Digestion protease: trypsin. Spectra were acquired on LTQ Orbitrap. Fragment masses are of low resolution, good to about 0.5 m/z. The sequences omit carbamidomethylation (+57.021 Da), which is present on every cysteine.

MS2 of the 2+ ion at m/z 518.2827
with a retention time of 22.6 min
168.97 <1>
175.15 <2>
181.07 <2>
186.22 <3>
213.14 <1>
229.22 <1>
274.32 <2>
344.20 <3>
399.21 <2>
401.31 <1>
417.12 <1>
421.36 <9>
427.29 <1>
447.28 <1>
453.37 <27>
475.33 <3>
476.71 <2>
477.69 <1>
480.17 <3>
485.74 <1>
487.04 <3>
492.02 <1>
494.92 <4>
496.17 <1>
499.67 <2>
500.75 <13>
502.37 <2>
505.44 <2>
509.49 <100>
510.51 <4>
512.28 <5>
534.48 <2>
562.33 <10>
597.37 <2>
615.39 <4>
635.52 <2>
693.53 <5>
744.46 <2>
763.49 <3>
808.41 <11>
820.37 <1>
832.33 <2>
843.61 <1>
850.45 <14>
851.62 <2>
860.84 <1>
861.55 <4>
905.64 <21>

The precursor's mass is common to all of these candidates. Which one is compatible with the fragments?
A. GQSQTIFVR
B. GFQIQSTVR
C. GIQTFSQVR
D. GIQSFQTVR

A, that is, GQSQTIFVR. b and y ions matched: 12 for A, 3 for B, 3 for C and 3 for D.

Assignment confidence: 99%
Marked peaks:
ion	m/z
prec-H2O++	509.49
y7	850.45
y3	421.36
b6	615.39
b8	861.55
y6	763.49
b2	186.22
b6-H2O	597.37
y5	635.52
y7 isotope	851.62